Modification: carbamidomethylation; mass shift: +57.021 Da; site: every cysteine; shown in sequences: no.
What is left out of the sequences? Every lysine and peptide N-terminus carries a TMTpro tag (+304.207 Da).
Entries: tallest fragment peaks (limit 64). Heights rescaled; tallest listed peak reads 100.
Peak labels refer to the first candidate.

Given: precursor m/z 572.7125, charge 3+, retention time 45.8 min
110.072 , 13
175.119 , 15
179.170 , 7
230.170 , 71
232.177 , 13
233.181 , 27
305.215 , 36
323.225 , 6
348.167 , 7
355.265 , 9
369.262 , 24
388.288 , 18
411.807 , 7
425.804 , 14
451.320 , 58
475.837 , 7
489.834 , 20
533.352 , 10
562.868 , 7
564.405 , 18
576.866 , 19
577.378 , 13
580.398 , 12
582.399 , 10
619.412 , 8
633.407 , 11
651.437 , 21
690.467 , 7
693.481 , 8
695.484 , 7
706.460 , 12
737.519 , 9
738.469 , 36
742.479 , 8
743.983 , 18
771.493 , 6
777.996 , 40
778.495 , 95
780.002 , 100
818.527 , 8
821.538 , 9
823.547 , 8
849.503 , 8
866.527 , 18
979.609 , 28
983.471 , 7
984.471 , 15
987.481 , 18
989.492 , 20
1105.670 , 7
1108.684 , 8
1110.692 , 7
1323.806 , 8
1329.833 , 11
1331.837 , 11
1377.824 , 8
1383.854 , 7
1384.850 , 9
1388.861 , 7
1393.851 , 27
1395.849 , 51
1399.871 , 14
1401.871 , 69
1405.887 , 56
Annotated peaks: {"305.22": "cleaved tag", "369.26": "b1^2", "425.80": "b2^2", "451.32": "y1", "489.83": "b3^2", "533.35": "b4^2", "564.41": "y2", "576.87": "b5^2", "633.41": "b6^2", "651.44": "y3", "737.52": "b1", "738.47": "y4", "849.50": "y5-NH3", "866.53": "y5", "979.61": "y6"}
Top hit: KLQSSLK (confidence 0.99)
Mods: only the fixed ones
Molecular formula: C59[13C]21H141N13[15N]6O20
Error: +1.7 ppm
Matched intensity: 26%
Bonds covered: 6 of 6
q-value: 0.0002
From protein: Transcription factor BTF3 homolog 4 (BTF3L4, Q96K17)
Observed mass: 1715.116 Da

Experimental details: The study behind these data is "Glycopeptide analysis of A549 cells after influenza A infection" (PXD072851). The sample: organism: Homo sapiens; influenza A virus; strain: A549; material: cells; fraction: F13. The digest was prepared with trypsin. These are HCD spectra.